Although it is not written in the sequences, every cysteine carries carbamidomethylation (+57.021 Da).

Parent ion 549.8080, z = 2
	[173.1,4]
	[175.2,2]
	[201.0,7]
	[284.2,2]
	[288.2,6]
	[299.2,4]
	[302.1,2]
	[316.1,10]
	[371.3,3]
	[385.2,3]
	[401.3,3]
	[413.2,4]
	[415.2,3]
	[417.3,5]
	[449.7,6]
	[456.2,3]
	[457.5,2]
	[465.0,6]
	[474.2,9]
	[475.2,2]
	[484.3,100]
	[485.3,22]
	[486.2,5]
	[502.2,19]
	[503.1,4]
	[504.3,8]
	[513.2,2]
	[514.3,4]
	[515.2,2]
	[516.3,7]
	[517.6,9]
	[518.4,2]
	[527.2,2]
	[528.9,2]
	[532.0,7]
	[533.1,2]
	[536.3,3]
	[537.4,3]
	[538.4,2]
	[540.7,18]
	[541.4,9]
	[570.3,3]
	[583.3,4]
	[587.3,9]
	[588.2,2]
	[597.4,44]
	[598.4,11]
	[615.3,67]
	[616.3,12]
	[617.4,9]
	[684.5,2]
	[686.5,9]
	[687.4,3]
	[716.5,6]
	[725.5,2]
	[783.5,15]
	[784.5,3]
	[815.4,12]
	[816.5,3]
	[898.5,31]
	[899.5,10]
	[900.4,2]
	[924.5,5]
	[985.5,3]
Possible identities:
  AEDWLPVLR: 99%
Mods: none
Share of listed intensity explained: 69%
Observed mass: 1097.601 Da
Peak identities:
173.1,a2
175.2,y1
201.0,b2
316.1,b3
474.2,a4
484.3,y4
485.3,y4 M+1
502.2,b4
503.1,b4 M+1
514.3,y8++
540.7,parent-H2O++
587.3,a5
597.4,y5
598.4,y5 M+1
615.3,b5
616.3,b5 M+1
783.5,y6
784.5,y6 M+1
898.5,y7
899.5,y7 M+1
924.5,b8

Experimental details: Sample details: organism: Azotobacter chroococcum; strain: NCIMB 8003; material: cells. The digestion used trypsin. Recorded with CID fragmentation (instrument: Orbitrap Fusion). Low-resolution MS/MS; allow 0.5 m/z on fragment masses.